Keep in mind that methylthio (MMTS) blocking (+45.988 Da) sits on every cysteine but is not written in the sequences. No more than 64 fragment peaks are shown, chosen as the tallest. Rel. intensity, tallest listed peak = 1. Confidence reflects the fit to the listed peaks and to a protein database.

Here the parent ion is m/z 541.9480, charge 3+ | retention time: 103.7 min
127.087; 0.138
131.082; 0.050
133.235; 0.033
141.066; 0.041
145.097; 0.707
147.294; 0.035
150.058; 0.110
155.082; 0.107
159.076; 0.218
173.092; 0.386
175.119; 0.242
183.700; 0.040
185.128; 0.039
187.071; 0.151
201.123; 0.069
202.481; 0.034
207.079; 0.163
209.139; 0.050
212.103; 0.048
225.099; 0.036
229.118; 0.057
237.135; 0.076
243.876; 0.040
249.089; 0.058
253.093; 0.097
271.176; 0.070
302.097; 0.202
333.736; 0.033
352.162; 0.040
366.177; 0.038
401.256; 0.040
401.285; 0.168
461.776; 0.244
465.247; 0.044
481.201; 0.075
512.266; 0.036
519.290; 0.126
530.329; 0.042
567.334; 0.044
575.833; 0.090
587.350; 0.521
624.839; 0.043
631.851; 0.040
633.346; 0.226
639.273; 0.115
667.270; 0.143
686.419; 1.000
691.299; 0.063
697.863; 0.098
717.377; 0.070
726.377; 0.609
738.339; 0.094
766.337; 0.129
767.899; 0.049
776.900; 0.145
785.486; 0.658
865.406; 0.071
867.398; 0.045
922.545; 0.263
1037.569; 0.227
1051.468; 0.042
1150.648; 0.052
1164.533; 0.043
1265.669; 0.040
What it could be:
1. ATGEDLDHVVGELLR (confidence 0.99)
PTMs: none
Molecular formula: C69H114N20O25
Monoisotopic mass: 1622.8264 Da
Mass error: -2.6 ppm
Share of listed intensity explained: 81%
Backbone bonds with an ion: 13 of 14
Observed mass: 1622.822 Da
Peak annotations:
127.087; 0.138 = n/a
131.082; 0.050 = internal TG-CO
133.235; 0.033 = n/a
141.066; 0.041 = internal TG-H2O
145.097; 0.707 = a2
147.294; 0.035 = n/a
150.058; 0.110 = n/a
155.082; 0.107 = b2-H2O
159.076; 0.218 = internal TG
173.092; 0.386 = b2
175.119; 0.242 = y1
183.700; 0.040 = n/a
185.128; 0.039 = n/a
187.071; 0.151 = internal GE
201.123; 0.069 = internal DL-CO
202.481; 0.034 = n/a
207.079; 0.163 = n/a
209.139; 0.050 = internal HV-CO
212.103; 0.048 = b3-H2O
225.099; 0.036 = internal DH-CO
229.118; 0.057 = internal DL
237.135; 0.076 = internal HV
243.876; 0.040 = n/a
249.089; 0.058 = n/a
253.093; 0.097 = internal DH
271.176; 0.070 = y2-NH3
302.097; 0.202 = internal GED
333.736; 0.033 = n/a
352.162; 0.040 = internal DHV
366.177; 0.038 = internal LDH
401.256; 0.040 = n/a
401.285; 0.168 = y3
461.776; 0.244 = y8++
465.247; 0.044 = internal LDHV
481.201; 0.075 = internal DLDH
512.266; 0.036 = n/a
519.290; 0.126 = y9++
530.329; 0.042 = y4
567.334; 0.044 = n/a
575.833; 0.090 = y10++
587.350; 0.521 = y5
624.839; 0.043 = n/a
631.851; 0.040 = n/a
633.346; 0.226 = y11++
639.273; 0.115 = n/a
667.270; 0.143 = n/a
686.419; 1.000 = y6
691.299; 0.063 = n/a
697.863; 0.098 = y12++
717.377; 0.070 = y13-H2O++
726.377; 0.609 = y13++
738.339; 0.094 = n/a
766.337; 0.129 = n/a
767.899; 0.049 = y14-H2O++
776.900; 0.145 = y14++
785.486; 0.658 = y7
865.406; 0.071 = n/a
867.398; 0.045 = n/a
922.545; 0.263 = y8
1037.569; 0.227 = y9
1051.468; 0.042 = n/a
1150.648; 0.052 = y10
1164.533; 0.043 = n/a
1265.669; 0.040 = n/a

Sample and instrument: The sample under study is from Marchantia polymorpha. The proteins underwent trypsin digestion. Fragmentation: HCD; instrument: Orbitrap Exploris 480.